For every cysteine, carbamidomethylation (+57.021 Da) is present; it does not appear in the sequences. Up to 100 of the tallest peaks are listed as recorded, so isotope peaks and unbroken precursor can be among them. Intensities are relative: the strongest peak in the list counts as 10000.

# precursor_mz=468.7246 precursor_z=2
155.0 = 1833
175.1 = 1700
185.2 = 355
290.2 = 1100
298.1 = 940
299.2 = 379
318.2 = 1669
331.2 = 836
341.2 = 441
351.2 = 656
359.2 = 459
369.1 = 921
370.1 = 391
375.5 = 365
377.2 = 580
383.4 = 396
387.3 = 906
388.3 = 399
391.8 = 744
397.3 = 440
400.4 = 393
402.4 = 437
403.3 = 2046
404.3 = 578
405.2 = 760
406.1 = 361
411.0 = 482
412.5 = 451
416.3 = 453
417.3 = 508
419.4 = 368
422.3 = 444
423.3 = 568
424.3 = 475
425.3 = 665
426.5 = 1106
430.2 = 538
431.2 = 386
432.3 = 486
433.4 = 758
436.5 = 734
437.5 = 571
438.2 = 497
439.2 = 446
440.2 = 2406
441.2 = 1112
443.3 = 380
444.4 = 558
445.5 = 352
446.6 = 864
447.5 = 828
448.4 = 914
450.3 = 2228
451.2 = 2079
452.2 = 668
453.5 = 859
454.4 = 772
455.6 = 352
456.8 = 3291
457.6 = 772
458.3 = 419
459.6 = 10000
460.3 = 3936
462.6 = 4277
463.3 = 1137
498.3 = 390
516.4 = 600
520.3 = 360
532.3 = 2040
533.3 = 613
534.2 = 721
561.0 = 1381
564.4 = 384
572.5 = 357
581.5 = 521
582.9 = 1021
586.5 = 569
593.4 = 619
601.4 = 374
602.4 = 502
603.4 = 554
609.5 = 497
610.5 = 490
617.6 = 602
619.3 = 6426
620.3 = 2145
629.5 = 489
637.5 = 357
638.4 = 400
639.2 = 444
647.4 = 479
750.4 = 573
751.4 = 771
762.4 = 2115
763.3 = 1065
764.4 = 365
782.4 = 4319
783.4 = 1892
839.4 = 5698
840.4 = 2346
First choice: PGYSEIDR
Est. probability: 0.99
PTMs: none; Chemical formula: C40H61N11O15; Error: -0.2 ppm; Matched intensity: 45%; Backbone bonds with an ion: 7 of 7; Order taken from the database: none
Peak assignments: [(155.0, "b2"), (175.1, "y1"), (290.2, "y2 or a3"), (318.2, "b3"), (403.3, "y3"), (404.3, "y3 isotope"), (405.2, "b4"), (459.6, "prec-H2O++"), (532.3, "y4"), (533.3, "y4 isotope"), (534.2, "b5"), (619.3, "y5"), (620.3, "y5 isotope"), (647.4, "b6"), (762.4, "b7"), (763.3, "b7 isotope"), (782.4, "y6"), (783.4, "y6 isotope"), (839.4, "y7"), (840.4, "y7 isotope")]

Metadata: Recorded for this sample: run type: standard; material: synthetic tryptic peptide pool. Tandem mass spectra were obtained on Orbitrap Fusion ETD by means of CID fragmentation. Fragment m/z values are accurate only to about 0.5. Sample: chemically synthesised peptides.